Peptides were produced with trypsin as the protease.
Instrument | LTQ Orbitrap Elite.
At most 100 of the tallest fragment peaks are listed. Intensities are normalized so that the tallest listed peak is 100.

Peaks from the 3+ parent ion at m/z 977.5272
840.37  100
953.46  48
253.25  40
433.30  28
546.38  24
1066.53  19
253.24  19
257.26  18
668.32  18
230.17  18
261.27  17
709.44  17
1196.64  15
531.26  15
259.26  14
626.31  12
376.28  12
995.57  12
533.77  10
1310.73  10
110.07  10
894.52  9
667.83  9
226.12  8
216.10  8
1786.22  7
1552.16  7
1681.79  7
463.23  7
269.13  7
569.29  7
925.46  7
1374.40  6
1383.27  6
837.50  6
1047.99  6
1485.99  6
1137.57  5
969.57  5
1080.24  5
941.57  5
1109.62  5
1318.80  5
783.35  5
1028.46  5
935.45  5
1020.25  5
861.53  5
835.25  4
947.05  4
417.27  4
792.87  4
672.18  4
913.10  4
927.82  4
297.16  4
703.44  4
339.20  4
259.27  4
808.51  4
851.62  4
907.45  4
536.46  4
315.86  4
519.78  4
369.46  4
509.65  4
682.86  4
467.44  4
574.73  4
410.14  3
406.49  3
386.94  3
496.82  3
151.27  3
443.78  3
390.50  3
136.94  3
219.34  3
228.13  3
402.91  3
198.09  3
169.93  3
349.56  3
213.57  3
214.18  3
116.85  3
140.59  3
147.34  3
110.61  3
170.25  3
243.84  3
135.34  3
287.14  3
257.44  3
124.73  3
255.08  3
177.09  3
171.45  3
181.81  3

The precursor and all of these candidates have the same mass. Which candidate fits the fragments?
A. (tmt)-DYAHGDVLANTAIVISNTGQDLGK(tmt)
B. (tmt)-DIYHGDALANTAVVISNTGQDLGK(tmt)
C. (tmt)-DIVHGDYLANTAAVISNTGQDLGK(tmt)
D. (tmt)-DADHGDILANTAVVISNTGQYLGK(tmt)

(tmt)-DADHGDILANTAVVISNTGQYLGK(tmt), labeled D. b and y ion matches: 3 for A, 3 for B, 3 for C and 18 for D.

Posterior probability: 0.99
Fragment matches: immonium H at 110.07; internal NT-H2O at 198.09; internal NT at 216.10; tag ion at 230.17; internal ANT-H2O at 269.13; internal ANT at 287.14; y1 at 376.28; y2 at 433.30; b3 at 531.26; b8^2+ at 533.77; y3 at 546.38; b9^2+ at 569.29; b10^2+ at 626.31; b11-H2O^2+ at 667.83; b4 at 668.32; y4 at 709.44; y5 at 837.50; b6 at 840.37; y6 at 894.52; a7 at 925.46; b7-H2O at 935.45; b7 at 953.46; y7 at 995.57; b8 at 1066.53; y8 at 1109.62; b9 at 1137.57; y9 at 1196.64